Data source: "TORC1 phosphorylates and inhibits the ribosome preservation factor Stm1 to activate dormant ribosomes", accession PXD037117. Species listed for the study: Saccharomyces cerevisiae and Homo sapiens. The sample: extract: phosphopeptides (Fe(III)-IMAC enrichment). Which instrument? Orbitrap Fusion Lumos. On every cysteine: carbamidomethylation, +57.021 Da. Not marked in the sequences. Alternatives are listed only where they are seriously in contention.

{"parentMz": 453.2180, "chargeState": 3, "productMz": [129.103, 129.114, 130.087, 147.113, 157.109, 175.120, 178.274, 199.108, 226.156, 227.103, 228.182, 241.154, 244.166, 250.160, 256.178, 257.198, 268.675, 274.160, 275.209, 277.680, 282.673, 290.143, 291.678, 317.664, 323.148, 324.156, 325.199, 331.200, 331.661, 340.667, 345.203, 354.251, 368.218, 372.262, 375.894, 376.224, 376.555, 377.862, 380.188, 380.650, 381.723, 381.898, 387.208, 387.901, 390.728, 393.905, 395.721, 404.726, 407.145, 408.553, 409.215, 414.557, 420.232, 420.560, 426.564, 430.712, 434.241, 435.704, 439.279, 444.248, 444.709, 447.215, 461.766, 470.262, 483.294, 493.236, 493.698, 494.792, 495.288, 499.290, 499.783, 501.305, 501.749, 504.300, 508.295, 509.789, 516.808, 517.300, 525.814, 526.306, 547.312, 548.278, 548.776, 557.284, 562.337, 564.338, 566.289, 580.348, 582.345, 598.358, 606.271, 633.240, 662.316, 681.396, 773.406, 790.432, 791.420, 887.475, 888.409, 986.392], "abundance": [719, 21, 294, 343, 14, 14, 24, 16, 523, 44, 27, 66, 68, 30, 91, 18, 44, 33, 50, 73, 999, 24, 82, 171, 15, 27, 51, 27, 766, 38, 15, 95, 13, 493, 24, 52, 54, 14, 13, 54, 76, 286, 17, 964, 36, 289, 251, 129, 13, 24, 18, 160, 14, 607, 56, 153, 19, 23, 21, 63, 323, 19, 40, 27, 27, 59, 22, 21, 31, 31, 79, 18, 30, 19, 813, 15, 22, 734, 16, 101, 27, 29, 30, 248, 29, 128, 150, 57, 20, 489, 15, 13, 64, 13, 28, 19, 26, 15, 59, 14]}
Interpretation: RVS[Phospho]RT[Phospho]PEPKK, 0.99
PTMs: phosphorylation on S3 and phosphorylation on T5; Elemental formula: C51H94N18O21P2; Precursor mass error: +0.4 ppm; Matched intensity: 41%; Bond coverage: 7 of 9; Order taken from the database: R1-V2, S3-R4
Assignments:
129.103	y1-18
129.114	a1
130.087	y1-17
147.113	y1
228.182	a2
241.154	b4-98^2
256.178	b2
257.198	y2-18
275.209	y2
290.143	b4^2
324.156	PEP internal
325.199	b3-98
331.661	b5-98^2
354.251	y3-18
372.262	y3
380.188	b6-98^2
380.650	b5^2
420.560	prec-98^3
444.709	b7-98^2
447.215	prec-18^3
483.294	y4-18
493.236	b8-98^2
493.698	b7^2
501.305	y4
557.284	b9-98^2
580.348	y5-18
598.358	y5
606.271	b9^2
662.316	b5-98
681.396	y6-98
888.409	b7-98
986.392	b7